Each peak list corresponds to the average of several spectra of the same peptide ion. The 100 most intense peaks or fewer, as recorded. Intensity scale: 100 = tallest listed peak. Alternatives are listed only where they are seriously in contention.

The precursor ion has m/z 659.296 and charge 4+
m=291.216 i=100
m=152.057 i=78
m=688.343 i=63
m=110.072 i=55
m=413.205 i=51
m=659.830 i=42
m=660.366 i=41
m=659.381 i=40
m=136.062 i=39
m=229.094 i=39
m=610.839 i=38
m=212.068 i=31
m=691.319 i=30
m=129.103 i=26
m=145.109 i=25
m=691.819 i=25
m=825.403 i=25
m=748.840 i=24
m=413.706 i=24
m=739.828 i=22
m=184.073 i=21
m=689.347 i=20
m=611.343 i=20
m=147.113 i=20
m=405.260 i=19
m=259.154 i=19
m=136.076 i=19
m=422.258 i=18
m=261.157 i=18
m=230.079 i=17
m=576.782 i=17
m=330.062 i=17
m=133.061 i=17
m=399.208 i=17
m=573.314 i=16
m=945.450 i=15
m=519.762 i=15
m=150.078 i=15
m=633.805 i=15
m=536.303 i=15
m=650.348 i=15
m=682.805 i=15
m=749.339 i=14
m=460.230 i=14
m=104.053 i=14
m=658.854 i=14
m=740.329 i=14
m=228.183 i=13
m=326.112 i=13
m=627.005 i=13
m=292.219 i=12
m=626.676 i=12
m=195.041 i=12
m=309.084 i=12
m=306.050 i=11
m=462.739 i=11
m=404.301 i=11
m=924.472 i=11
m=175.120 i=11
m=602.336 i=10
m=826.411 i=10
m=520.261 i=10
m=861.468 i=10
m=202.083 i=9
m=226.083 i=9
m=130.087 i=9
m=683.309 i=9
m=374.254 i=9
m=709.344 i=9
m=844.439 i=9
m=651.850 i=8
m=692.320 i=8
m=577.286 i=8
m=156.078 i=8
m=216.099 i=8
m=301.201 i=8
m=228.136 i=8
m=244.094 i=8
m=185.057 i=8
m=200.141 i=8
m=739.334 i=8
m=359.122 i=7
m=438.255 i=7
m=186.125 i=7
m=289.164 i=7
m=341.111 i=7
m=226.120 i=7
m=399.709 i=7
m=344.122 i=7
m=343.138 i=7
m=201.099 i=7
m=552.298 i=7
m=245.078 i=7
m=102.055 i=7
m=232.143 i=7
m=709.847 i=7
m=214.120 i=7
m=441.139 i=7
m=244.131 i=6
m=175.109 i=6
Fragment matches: 291.22 (y1), 422.26 (y2), 536.30 (y3), 650.35 (y4), 259.15 (b1), 460.23 (b3), 573.31 (b4), 688.34 (b5), 825.40 (b6), 413.21 (b6++), 924.47 (b7), 462.74 (b7++), 519.76 (b8++), 576.78 (b9++), 633.81 (b10++), 691.32 (b11++), 682.81 (b11-NH3++), 739.33 (b12-H2O++), 739.83 (b12-NH3++), 343.14 (internal-NNN), 344.12 (internal-NND), 104.05 (immonium M), 110.07 (immonium H), 145.11 (tag ion), 292.22 (y1 isotope), 413.71 (b6++ isotope), 520.26 (b8++ isotope), 577.29 (b9++ isotope), 683.31 (b11-NH3++ isotope), 689.35 (b5 isotope), 691.82 (b11++ isotope), 692.32 (b11++ 2nd isotope), 740.33 (b12-NH3++ isotope), 826.41 (b6 isotope)
Proposed peptide: (itraq4)-NSNLDHVNNNDNM(ox)NNNNNMK(itraq4)
Conf.: fairly confident, 90%
Alternatives: (itraq4)-NSNLDHVNNNDNMNNNNNM(ox)K(itraq4), doubtful, 10%
PTMs: an iTRAQ 4-plex tag on the N-terminus, oxidation on M13 and an iTRAQ 4-plex tag on K20
Formula: C96[13C]6H164N36[15N]2O40S2
Theoretical neutral mass: 2633.1550 Da
Intensity explained: 42%
Bonds covered: 14 of 19
Order taken from the database: S2-N3, N12-N16

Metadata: The sample originates from Plasmodium falciparum. Fragmentation was carried out by HCD.